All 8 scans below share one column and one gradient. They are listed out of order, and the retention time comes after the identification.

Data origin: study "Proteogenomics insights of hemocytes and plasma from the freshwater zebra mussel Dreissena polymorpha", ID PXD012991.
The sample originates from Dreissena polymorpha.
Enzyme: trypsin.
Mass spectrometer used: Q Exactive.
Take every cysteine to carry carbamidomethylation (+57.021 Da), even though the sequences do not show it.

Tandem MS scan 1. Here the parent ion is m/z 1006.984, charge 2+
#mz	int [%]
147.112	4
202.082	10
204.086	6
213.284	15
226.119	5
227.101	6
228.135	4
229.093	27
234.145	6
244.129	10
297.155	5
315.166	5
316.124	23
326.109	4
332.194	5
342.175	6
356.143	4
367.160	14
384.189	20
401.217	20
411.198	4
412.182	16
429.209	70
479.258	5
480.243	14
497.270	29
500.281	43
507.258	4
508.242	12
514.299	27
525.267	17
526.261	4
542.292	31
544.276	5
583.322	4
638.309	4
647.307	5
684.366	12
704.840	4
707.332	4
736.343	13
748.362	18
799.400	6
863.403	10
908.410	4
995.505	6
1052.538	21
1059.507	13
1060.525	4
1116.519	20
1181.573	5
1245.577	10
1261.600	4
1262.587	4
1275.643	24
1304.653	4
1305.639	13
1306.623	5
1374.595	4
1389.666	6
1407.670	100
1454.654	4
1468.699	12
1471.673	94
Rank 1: LSNNIPEEGPVDTM(+15.99)PAGQK (0.99)
Annotated peaks:
1407.670	y14-CH4SO
1471.673	y14
429.209	b4
500.281	y5
542.292	b5
514.299	a5
229.093	NN internal
316.124	SNN internal
1052.538	y11-CH4SO
401.217	a4
1116.519	y11
748.362	y7
525.267	b5-NH3
412.182	b4-NH3
1059.507	y10
736.343	y14 2+
684.366	y7-CH4SO
863.403	y8
202.082	SN internal
1245.577	y12
227.101	PE internal
342.175	NNI internal
1181.573	y12-CH4SO
297.155	b3-H2O
647.307	y6
315.166	b3
332.194	y3
226.119	PAG internal
583.322	y6-CH4SO
147.112	y1
411.198	b4-H2O
228.135	NI internal
356.143	PEE internal
1454.654	y14-NH3
1374.595	y13
Recorded at 43.2 min

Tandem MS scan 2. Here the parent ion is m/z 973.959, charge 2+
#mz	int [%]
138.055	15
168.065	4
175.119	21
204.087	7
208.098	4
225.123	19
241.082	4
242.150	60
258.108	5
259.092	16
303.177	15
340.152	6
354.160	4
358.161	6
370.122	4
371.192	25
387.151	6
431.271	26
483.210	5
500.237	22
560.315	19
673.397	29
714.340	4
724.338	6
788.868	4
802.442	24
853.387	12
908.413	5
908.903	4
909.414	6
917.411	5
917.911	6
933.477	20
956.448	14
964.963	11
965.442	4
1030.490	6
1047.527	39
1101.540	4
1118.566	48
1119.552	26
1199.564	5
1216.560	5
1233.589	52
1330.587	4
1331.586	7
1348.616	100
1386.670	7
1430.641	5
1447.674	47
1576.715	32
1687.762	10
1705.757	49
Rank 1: LQEEVDDANMELEKQR (0.99)
Annotated peaks:
1348.616	y11
242.150	b2
1233.589	y10
1705.757	y14
1118.566	y9
1447.674	y12
1047.527	y8
1576.715	y13
673.397	y5
431.271	y3
371.192	b3
802.442	y6
500.237	b4
175.119	y1
933.477	y7
560.315	y4
225.123	b2-NH3
259.092	EE internal
303.177	y2
853.387	y14 2+
964.963	p-H2O 2+
1687.762	y14-H2O
1331.586	y11-NH3
340.152	EEV-H2O internal
917.911	y15 2+ isotope
724.338	y12 2+
387.151	QEE internal
358.161	EEV internal
1030.490	y8-NH3
1430.641	y12-NH3
258.108	QE internal
483.210	b4-NH3
917.411	y15 2+
1216.560	y10-NH3
908.413	y15-H2O 2+
1330.587	y11-H2O
788.868	y13 2+
908.903	y15-NH3 2+
1101.540	y9-NH3
965.442	p-NH3 2+
241.082	EE-H2O internal
714.340	b6
354.160	b3-NH3
Recorded at 41.6 min

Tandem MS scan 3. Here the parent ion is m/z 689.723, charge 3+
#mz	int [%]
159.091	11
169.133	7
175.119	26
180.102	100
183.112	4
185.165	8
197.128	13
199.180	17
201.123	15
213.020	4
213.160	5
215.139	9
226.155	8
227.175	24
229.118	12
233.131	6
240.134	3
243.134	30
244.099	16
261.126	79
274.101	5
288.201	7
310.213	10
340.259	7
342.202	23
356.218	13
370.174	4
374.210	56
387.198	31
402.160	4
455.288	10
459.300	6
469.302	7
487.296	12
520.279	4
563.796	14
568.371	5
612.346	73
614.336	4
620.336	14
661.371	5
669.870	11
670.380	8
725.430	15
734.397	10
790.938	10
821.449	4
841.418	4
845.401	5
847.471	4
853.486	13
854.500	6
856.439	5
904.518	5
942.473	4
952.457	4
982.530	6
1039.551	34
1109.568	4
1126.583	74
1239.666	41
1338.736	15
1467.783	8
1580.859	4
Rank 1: LM(+15.99)LLLEVISGEQLPKPDR (0.99)
Annotated peaks:
261.126	b2
1126.583	y10
612.346	y5
374.210	b3
1239.666	y11
1039.551	y9
387.198	y3
243.134	LE internal
175.119	y1
227.175	LL internal
342.202	LEV internal
199.180	LL-CO internal
1338.736	y12
201.123	IS internal
725.430	y6
620.336	y11 2+
563.796	y10 2+
853.486	y7
356.218	LLE internal
197.128	b2-CH4SO
229.118	EV internal
487.296	b4
669.870	y12 2+
790.938	y14 2+
734.397	y13 2+
455.288	LLEV internal
310.213	b3-CH4SO
215.139	LE-CO internal
185.165	VI-CO internal
226.155	PK internal
1467.783	y13
469.302	LLLE internal
340.259	LLL internal
233.131	a2
982.530	y8
459.300	a4
274.101	SGE internal
213.160	VI internal
520.279	y9 2+
402.160	SGEQ internal
183.112	IS-H2O internal
1580.859	y14
370.174	y3-NH3
847.471	y15 2+
Recorded at 78.8 min

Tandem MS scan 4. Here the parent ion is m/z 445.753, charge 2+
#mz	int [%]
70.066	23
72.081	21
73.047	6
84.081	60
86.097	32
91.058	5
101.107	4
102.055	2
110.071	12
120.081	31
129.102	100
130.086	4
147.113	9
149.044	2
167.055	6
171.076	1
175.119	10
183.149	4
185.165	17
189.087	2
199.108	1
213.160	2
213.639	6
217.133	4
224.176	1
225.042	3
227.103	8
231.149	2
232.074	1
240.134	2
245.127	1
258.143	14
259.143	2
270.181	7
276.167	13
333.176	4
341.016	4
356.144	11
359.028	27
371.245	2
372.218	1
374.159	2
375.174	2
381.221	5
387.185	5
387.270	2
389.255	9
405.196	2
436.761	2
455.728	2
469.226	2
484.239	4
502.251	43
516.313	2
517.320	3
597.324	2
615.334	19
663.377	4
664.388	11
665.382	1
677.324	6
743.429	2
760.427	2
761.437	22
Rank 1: FKIPEEK (0.98)
Annotated peaks:
129.102	y1-H2O
84.081	immonium K-NH3
502.251	y4
86.097	immonium L/I
120.081	immonium F
70.066	immonium P
615.334	y5
258.143	y2-H2O
276.167	b2
356.144	PEE internal
389.255	b3
147.113	y1
387.185	y3-H2O
101.107	immonium K
130.086	y1-NH3
484.239	y4-H2O
371.245	b3-H2O
597.324	y5-H2O
102.055	immonium E
259.143	b2-NH3
469.226	IPEE internal
743.429	y6
405.196	y3
372.218	y6 2+
Recorded at 31.4 min

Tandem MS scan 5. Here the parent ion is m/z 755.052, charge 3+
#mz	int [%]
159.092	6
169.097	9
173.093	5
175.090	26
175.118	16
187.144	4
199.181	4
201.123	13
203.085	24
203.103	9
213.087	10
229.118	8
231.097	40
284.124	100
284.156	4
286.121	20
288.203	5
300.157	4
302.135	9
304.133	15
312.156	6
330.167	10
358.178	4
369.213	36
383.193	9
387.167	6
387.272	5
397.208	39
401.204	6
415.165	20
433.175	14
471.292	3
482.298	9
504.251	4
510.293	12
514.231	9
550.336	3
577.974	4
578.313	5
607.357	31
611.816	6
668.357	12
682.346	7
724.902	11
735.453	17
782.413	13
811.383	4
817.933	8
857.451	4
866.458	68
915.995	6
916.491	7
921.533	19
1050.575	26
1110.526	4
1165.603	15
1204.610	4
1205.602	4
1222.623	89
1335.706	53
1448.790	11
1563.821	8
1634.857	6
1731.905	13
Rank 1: MATEVPADILGDEWKGYVLR (0.99)
Annotated peaks:
284.124	PAD internal
1222.623	y10
866.458	y15 2+
1335.706	y11
231.097	TE internal
397.208	EVPA internal
607.357	y5
175.090	a2
1050.575	y8
203.085	b2
415.165	b4-H2O
286.121	b3-H2O
921.533	y7
735.453	y6
175.118	y1
304.133	b3
1165.603	y9
433.175	b4
201.123	EV-CO internal
782.413	y13 2+
1731.905	y15
510.293	PADIL internal
668.357	y11 2+
1448.790	y12
724.902	y12 2+
330.167	TEV internal
213.087	TE-H2O internal
203.103	TE-CO internal
514.231	b5-H2O
302.135	ATE internal
383.193	VPAD internal
169.097	PA internal
817.933	y14 2+
1563.821	y13
229.118	EV internal
916.491	y16 2+ isotope
401.204	ATEV internal
611.816	y10 2+
159.092	immonium W
1634.857	y14
312.156	TEV-H2O internal
915.995	y16 2+
173.093	AT internal
387.272	y3
288.203	y2
1205.602	y10-NH3
300.157	ADI internal
1204.610	y10-H2O
857.451	y15-H2O 2+
550.336	y4
Recorded at 78.6 min

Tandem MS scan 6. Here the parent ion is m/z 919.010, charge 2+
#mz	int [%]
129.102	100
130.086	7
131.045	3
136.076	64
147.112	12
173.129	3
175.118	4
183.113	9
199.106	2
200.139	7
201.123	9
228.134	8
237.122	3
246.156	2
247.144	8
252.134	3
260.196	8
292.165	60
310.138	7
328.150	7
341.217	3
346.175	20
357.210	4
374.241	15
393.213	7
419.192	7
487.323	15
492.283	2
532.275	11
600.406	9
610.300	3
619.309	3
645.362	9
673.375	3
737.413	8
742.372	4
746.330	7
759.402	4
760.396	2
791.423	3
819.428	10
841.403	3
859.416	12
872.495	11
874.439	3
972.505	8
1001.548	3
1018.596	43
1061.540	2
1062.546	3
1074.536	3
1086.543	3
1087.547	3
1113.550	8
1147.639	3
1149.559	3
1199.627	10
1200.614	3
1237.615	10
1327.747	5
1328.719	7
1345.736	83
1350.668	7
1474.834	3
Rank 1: VTYKPTEPGTYIINIK (0.99)
Annotated peaks:
129.102	y1-H2O
1345.736	y12
136.076	immonium Y
292.165	YK internal
1018.596	y9
346.175	b3-H2O
374.241	y3
487.323	y4
147.112	y1
532.275	PGTYI internal
1237.615	b11
819.428	b7
183.113	b2-H2O
201.123	b2
600.406	y5
645.362	PGTYII internal
228.134	IN internal
737.413	y13 2+
260.196	y2
393.213	TYK internal
1328.719	y12-NH3
200.139	IN-CO internal
1350.668	b12
419.192	PGTY internal
130.086	y1-NH3
328.150	PTE internal
310.138	PTE-H2O internal
1327.747	y12-H2O
357.210	y3-NH3
610.300	b11-H2O 2+
673.375	y12 2+
173.129	a2
341.217	IIN internal
1147.639	y10
1074.536	b10
619.309	b11 2+
1001.548	y9-NH3
199.106	PT internal
492.283	b4
Recorded at 56.8 min

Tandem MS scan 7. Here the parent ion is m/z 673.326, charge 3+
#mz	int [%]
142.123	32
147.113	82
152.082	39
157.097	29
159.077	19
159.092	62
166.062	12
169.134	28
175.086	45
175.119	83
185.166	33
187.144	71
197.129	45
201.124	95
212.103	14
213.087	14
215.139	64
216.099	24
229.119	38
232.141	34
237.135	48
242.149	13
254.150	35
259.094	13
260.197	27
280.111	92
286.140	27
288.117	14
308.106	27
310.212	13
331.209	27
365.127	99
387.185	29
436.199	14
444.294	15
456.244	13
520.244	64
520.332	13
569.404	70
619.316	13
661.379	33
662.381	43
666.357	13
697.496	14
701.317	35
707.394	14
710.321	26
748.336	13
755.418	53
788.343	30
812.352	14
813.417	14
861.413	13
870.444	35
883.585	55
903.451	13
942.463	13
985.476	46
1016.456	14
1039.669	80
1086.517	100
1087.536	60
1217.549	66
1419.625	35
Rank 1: ITGVEVWM(+15.99)TDDSSHLVGR (0.95)
Annotated peaks:
1086.517	y10
175.119	y1
187.144	a2
215.139	b2
159.092	immonium W
755.418	y7
985.476	y9
197.129	b2-H2O
701.317	y12-H2O 2+
1419.625	y12
254.150	b3-H2O
870.444	y8
232.141	y2
387.185	TGVE internal
331.209	y3
286.140	GVE internal
710.321	y12 2+
444.294	y4
Further peaks fit a co-eluting peptide: CFGVWKPVLLK (2+, m/z 673.89): y1 147.113, y2 260.197, b2 308.106, b3 365.127, y5 569.404, y6 697.496, y9 1039.669
Recorded at 64.8 min

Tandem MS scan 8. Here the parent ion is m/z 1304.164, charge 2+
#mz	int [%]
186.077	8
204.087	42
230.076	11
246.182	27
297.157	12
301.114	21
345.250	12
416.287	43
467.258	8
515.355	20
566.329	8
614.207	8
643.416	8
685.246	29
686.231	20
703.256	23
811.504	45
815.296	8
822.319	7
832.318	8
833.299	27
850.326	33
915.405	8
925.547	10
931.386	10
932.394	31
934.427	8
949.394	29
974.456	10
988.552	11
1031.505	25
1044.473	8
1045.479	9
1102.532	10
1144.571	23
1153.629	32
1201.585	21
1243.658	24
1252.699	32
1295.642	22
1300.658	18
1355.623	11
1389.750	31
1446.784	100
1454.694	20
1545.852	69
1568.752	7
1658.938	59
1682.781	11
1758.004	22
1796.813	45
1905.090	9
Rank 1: NDATDDAFVIVGHVNNNPAQVAVVK (0.99)
Annotated peaks:
1446.784	y14
1545.852	y15
1658.938	y16
811.504	y8
1796.813	b17
416.287	y4
850.326	b8
1153.629	y11
1252.699	y12
1389.750	y13
685.246	b7-H2O
949.394	b9
246.182	y2
833.299	b8-NH3
703.256	b7
1758.004	y17
1295.642	p-NH3 2+
301.114	b3
686.231	b7-NH3
515.355	y5
1454.694	b14
297.157	PAQ internal
345.250	y3
1355.623	b13
988.552	y19 2+
1682.781	b16
230.076	b2
925.547	y9
931.386	b9-H2O
974.456	b19-NH3 2+
1905.090	y18
1045.479	b10-H2O isotope
566.329	PAQVAV internal
467.258	PAQVA internal
614.207	b6-H2O
1044.473	b10-H2O
643.416	y6
832.318	b8-H2O
1568.752	b15
Recorded at 69.5 min